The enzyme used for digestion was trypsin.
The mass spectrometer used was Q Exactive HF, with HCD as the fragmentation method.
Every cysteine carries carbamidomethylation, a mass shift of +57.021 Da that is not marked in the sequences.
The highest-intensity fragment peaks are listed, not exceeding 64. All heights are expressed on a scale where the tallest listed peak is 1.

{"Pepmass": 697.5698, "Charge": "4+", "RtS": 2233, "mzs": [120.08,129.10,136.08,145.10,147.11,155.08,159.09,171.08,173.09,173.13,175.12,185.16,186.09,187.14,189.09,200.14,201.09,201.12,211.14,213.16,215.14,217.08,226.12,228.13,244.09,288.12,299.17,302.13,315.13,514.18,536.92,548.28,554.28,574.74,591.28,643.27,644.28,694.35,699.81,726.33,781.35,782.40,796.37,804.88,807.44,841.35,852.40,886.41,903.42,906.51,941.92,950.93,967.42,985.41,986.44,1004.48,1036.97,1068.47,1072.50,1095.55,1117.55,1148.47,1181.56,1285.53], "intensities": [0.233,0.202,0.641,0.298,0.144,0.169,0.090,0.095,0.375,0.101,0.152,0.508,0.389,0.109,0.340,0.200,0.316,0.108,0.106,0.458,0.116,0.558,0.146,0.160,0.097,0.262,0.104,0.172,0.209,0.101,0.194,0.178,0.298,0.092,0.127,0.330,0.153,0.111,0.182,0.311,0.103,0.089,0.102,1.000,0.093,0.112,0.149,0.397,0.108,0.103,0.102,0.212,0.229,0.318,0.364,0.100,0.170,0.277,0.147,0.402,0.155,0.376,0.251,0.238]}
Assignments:
175.12,y1
554.28,y4
726.33,y6
841.35,y7
985.41,y9
1148.47,y10
574.74,y10(2+)
1285.53,y11
643.27,y11(2+)
699.81,y12(2+)
804.88,y14(2+)
536.92,y14(3+)
886.41,y15(2+)
591.28,y15(3+)
950.93,y16(2+)
1036.97,y18(2+)
1072.50,y19(2+)
217.08,b2
288.12,b3
796.37,y14-NH3(2+)
941.92,y16-H2O(2+)
514.18,b5-NH3
189.09,a2
145.10,internal-AT-CO
155.08,internal-AT-H2O
173.09,internal-AT
200.14,internal-NL-CO
201.09,internal-EA
211.14,internal-PL
228.13,internal-NL
244.09,internal-EN
299.17,internal-NLA
302.13,internal-TAE
315.13,internal-AEN
136.08,immonium Y
Assignment: SEAENLATAEYPLLHYGSN[Deamidated]GDHNQR
Estimated probability: 98%
Modified residues: deamidation on N19
Chemical formula: C118H175N35O44
Calculated monoisotopic mass: 2786.2532 Da
Mass error: -1.1 ppm
Explained intensity: 62%
Neutral mass: 2786.250 Da